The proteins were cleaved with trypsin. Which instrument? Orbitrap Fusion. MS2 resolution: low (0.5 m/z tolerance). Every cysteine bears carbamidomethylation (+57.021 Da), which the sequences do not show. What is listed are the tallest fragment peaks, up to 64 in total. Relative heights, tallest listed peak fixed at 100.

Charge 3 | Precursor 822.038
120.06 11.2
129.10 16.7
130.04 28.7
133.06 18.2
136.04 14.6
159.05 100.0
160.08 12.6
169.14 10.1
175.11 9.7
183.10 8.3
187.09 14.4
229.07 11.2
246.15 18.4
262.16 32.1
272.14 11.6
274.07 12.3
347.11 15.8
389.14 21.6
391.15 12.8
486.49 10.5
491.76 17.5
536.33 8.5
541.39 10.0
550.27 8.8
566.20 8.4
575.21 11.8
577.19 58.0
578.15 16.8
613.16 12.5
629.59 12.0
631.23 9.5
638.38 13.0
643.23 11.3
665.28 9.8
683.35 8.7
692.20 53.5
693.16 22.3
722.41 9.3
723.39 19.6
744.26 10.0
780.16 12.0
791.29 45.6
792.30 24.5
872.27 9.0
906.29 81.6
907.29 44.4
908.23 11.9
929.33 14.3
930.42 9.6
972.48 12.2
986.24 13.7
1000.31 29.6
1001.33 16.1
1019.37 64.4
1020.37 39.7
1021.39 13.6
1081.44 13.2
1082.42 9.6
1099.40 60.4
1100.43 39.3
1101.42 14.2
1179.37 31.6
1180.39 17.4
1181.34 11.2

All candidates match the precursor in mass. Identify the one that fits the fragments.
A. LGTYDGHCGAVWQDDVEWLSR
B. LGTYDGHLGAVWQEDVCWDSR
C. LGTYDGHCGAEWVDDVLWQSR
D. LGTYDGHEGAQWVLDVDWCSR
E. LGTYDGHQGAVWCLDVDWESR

E fits best. Matching the b and y ions to the spectrum gives 9 for A, 7 for B, 7 for C, 10 for D and 21 for E.

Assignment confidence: 99%
Assignments: 136.04 Y immonium | 159.05 W immonium | 175.11 y1 | 262.16 y2 | 272.14 b3 | 391.15 y3 | 491.76 b10-H2O^2 | 541.39 b11-H2O^2 | 550.27 b11^2 or b5 | 577.19 y4 | 578.15 y4+i | 643.23 b12^2 | 683.35 y10^2 | 692.20 y5 | 693.16 y5+i | 723.39 b13^2 | 744.26 b7 | 791.29 y6 | 792.30 y6+i | 872.27 b8 | 906.29 y7 | 907.29 y7+i | 929.33 b9 or y15^2 | 1000.31 b10 | 1001.33 b10+i | 1019.37 y8 | 1020.37 y8+i | 1081.44 b11-H2O | 1082.42 b11-H2O+i | 1099.40 b11 | 1100.43 b11+i | 1179.37 y9 | 1180.39 y9+i